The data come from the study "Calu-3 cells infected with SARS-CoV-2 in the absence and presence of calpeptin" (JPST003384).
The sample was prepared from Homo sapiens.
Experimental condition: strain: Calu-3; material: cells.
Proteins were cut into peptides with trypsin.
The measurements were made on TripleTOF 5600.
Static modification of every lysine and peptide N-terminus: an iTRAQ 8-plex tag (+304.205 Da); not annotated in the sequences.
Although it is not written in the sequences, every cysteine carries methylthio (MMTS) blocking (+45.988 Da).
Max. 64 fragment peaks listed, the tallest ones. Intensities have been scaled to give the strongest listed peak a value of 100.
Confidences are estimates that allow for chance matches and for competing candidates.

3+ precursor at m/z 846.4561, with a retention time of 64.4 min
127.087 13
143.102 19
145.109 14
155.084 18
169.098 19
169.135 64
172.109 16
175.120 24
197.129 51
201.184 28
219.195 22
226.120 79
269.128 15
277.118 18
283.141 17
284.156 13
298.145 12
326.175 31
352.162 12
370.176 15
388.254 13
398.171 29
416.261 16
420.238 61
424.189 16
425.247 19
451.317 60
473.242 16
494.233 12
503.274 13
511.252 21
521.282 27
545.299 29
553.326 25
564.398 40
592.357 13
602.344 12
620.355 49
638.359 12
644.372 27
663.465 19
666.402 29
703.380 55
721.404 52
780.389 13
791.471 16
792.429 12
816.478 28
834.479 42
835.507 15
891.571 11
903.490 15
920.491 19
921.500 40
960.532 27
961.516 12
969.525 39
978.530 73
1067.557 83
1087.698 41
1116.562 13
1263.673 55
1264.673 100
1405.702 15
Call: DTVTISGPQAPVFEFVEQLR
ID confidence: almost certain
Elemental formula: C108[13C]7H181N28[15N]O35 | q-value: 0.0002 | Source protein: Fatty acid synthase (FASN, P49327) | Taxon: Homo sapiens
Annotation:
| m/z | ion |
|---|---|
| 175.120 | y1 |
| 283.141 | internal GPQ |
| 416.261 | y3 |
| 420.238 | b1 |
| 424.189 | internal FEF |
| 473.242 | internal PVFE |
| 503.274 | b2-18 |
| 521.282 | b2 |
| 545.299 | y4 |
| 592.357 | a3 |
| 602.344 | b3-18 |
| 620.355 | b3 |
| 644.372 | y5 |
| 703.380 | b4-18 |
| 721.404 | b4 |
| 816.478 | b5-18 |
| 834.479 | b5 |
| 920.491 | y7 |
| 960.532 | b7-18 |
| 978.530 | b7 |
| 1067.557 | y8 |
| 1263.673 | y10 |